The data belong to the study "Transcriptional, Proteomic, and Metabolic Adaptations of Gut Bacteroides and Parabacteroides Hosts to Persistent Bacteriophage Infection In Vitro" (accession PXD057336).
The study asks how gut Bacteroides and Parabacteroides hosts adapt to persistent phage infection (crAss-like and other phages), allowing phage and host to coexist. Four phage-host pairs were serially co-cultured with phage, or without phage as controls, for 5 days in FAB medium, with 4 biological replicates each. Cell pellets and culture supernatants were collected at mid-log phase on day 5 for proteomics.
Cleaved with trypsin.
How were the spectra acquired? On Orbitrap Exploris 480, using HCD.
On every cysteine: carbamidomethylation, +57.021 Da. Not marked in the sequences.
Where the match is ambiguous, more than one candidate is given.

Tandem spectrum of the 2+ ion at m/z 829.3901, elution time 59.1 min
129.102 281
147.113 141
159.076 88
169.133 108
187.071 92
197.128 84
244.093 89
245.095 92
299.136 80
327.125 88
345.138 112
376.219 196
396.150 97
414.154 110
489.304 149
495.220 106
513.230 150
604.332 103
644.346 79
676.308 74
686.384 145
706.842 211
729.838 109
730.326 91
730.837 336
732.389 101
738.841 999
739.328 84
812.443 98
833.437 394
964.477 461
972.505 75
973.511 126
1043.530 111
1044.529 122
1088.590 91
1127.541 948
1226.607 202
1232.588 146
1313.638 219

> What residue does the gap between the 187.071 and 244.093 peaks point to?
It works out to 57.022, which fits glycine (G) (residue mass 57.021).

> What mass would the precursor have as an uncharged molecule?
That works out to 1656.766 Da: (m/z − 1.00728) × 2.

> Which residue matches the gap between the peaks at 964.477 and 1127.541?
Taking the difference yields 163.064, in agreement with tyrosine (Y), residue mass 163.063.

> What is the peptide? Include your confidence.
ADGTSVYMTQDIGTAK - firm, 99%

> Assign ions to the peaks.
y1 +K 147.113
y4 +GTA 376.219
y5 +I 489.304
y6 +D 604.332
y7 +Q 732.389
y8 +T 833.437
y9 +M 964.477
y10 +Y 1127.541
y11 +V 1226.607
y12 +S 1313.638
b2 +AD 187.071
b3 +G 244.093
b4 +T 345.138
y1-H2O 129.102
b6-H2O 513.230
a2 159.076